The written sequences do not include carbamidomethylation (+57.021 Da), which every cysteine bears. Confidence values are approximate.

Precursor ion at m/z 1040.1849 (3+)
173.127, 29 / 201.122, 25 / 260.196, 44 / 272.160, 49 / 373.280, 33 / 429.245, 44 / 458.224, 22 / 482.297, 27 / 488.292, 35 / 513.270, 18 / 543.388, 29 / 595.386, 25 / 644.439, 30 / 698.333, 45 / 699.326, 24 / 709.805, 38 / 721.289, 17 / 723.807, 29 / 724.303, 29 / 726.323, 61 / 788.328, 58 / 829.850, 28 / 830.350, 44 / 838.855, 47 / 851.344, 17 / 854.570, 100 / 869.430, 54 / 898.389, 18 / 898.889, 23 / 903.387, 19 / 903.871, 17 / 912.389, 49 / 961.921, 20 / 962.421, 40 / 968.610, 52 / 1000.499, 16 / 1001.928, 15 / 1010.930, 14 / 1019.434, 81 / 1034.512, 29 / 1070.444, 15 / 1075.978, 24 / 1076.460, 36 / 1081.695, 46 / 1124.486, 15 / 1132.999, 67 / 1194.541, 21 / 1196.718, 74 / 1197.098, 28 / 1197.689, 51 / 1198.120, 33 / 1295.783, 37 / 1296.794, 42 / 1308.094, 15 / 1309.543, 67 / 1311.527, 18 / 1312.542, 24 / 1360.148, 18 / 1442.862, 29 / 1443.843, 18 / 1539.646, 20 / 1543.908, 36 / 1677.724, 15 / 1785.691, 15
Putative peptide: SAIEGMHPNQEDHETFVDINPLTGIILK
Chance of being right: 99%
Next best: none close
Explained intensity: 68% | Bonds covered: 16 of 27 | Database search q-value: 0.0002 | Peptide ends: one end was not made by the enzyme | Order not shown by the fragments: S1-I3, E4-G5, M6-H7, P8-D12, P21-L22, G24-I25, L27-K28
Peak labels: 260.196 (y2) | 373.280 (y3) | 543.388 (y5) | 644.439 (y6) | 854.570 (y8) | 968.610 (y9) | 1081.695 (y10) | 1196.718 (y11) | 1295.783 (y12) | 1442.862 (y13) | 1543.908 (y14) | 272.160 (b3) | 458.224 (b5) | 726.323 (b7) | 1309.543 (b12) | 723.807 (b13^2) | 788.328 (b14^2) | 838.855 (b15^2) | 912.389 (b16^2) | 961.921 (b17^2) | 1019.434 (b18^2) | 1075.978 (b19^2) | 1132.999 (b20^2) | 829.850 (b15-18^2) | 903.387 (b16-18^2) | 903.871 (b16-17^2) | 1010.930 (b18-17^2) | 1124.486 (b20-17^2) | 1308.094 (b24-18^2) | 698.333 (a7) | 1034.512 (parent-17^3) | 482.297 (int PLTGI) | 721.289 (int PNQEDH) | 724.303 (b13^2+i) | 830.350 (b15-18^2+i) | 962.421 (b17^2+i) | 1296.794 (y12+i)

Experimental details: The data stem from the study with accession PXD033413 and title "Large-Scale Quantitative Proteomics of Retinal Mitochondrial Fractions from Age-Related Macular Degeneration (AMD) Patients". The sample derives from Homo sapiens. The proteins had been digested by trypsin. Instrument for these spectra: Orbitrap Fusion Lumos.